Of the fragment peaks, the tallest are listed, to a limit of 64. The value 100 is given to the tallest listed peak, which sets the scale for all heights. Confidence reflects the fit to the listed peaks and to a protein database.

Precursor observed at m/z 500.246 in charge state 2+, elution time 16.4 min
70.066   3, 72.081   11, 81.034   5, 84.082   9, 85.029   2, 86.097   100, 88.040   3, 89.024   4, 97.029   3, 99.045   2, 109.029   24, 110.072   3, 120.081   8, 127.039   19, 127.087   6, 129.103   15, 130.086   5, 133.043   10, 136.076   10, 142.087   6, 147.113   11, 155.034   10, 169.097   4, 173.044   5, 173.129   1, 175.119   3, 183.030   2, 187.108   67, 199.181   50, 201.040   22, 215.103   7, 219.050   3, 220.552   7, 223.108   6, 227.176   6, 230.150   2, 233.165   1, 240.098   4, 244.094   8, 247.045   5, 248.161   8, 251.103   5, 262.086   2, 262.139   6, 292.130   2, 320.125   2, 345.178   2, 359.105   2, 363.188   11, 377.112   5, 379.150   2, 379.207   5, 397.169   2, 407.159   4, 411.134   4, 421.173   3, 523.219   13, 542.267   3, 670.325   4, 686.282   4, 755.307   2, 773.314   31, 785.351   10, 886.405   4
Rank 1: LISYC(cam)TDK
Certainty: 99%
Monoisotopic mass: 998.4743 Da; Protein: Gamete antigen 27/25 (PF3D7_1302100, Q8IEU2); Species: Plasmodium falciparum
Assigned peaks: 86.097 -> imm L/I, 199.181 -> a2, 773.314 -> y6, 129.103 -> y1-H2O, 523.219 -> y4, 363.188 -> y3, 147.113 -> y1, 133.043 -> imm C(cam), 136.076 -> imm Y, 84.082 -> imm K-NH3, 262.139 -> y2, 227.176 -> b2, 223.108 -> internal-SY-CO, 377.112 -> internal-C(cam)TD, 130.086 -> y1-NH3, 251.103 -> internal-SY, 886.405 -> y7, 411.134 -> internal-SYC(cam), 686.282 -> y5, 88.040 -> imm D, 262.086 -> internal-C(cam)T, 755.307 -> y6-H2O, 359.105 -> internal-C(cam)TD-H2O, 345.178 -> y3-H2O

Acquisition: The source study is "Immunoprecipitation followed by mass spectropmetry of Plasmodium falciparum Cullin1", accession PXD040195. Organism(s): Plasmodium falciparum 3D7. Experimental condition: material: parasite lysate (asexual erythrocytic stages); genotype: GFP-expressing control; treatment: GFP-Trap immunoprecipitation; time: asynchronous culture; medium: RPMI 1640-albumax with human erythrocytes; extract: GFP-Trap eluate, in-gel tryptic digest. Digestion: trypsin. Fragmentation by HCD; spectra measured on Q Exactive HF.